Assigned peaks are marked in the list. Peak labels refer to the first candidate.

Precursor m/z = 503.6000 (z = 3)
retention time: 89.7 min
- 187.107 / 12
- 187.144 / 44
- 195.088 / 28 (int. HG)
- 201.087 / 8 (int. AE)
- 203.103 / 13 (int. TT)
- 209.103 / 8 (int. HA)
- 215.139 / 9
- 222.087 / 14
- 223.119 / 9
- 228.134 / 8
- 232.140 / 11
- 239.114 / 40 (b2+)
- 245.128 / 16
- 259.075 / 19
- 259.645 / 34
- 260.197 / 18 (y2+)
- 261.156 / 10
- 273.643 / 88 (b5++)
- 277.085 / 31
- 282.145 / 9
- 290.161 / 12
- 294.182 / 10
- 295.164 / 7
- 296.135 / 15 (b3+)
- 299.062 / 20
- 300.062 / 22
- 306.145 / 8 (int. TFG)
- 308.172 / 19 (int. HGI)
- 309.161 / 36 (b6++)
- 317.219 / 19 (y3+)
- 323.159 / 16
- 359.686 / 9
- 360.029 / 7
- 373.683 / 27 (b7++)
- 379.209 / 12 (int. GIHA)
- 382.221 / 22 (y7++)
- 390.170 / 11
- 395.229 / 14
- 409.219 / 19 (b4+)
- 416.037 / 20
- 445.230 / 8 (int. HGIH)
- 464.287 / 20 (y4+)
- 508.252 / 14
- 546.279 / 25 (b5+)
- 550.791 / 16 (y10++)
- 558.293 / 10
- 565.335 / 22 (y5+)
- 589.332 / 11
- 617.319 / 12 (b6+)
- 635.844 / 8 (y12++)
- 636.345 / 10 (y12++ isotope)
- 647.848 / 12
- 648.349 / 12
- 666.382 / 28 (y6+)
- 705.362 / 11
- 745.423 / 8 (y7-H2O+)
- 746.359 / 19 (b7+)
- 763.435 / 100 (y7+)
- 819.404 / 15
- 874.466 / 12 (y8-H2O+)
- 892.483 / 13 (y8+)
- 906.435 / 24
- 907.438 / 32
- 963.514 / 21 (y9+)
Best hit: THGIHAEPTTFGLK 0.99
Theoretical neutral mass: 1507.7783 Da | Precursor mass error: -0.1 ppm | Bond coverage: 11 of 13 | Species: Chlorobaculum tepidum | Neutral mass: 1507.778 Da
Probably mixed in: VSNFYTFK (2+), giving b2+ 187.107, y2+ 294.182, y3+ 395.229, y4+ 558.293, y5+ 705.362, y6+ 819.404, y7+ 906.435

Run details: Sample from Chlorobaculum tepidum TLS. Peptides were generated by digestion with trypsin. Peptides were fragmented with HCD.